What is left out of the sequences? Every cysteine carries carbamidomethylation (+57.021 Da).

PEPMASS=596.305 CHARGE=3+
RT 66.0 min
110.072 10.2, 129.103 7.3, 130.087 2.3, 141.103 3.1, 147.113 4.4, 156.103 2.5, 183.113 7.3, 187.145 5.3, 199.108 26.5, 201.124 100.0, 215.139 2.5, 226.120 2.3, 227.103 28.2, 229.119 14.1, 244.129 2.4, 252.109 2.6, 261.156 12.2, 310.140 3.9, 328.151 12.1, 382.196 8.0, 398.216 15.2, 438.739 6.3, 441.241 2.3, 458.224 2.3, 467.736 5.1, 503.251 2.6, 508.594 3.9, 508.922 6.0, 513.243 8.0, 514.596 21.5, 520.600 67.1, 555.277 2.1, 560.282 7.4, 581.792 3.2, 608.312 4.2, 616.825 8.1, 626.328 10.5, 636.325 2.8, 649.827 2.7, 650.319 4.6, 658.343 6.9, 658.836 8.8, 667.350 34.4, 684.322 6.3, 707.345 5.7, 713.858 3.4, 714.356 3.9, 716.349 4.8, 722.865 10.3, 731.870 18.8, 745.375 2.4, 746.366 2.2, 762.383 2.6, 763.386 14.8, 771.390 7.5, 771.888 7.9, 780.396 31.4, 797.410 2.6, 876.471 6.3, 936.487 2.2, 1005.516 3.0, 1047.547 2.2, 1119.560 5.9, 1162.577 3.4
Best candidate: TEDALKSLENQTYFK
Confidence: 0.45
Close rivals: ISQWEGRANGISNPEK as its M+1 isotope - 0.05
Measured neutral mass: 1785.893 Da
Peak annotations, taking the likeliest candidate: 129.10 -> y1-H2O; 130.09 -> y1-NH3; 147.11 -> y1; 513.24 -> y8-NH3 2+; 658.34 -> b6; 745.38 -> b7

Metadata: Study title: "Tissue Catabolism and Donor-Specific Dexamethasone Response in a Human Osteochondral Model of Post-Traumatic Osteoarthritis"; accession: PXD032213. The specimen is from Homo sapiens. The sample: material: articular cartilage; clinical group: normal (Collins grade 0-1); treatment: no treatment; time: 21 days culture; medium: low-glucose phenol red-free DMEM. Digestion enzyme: trypsin. The spectra come from Q Exactive HF-X, and fragmentation was by HCD.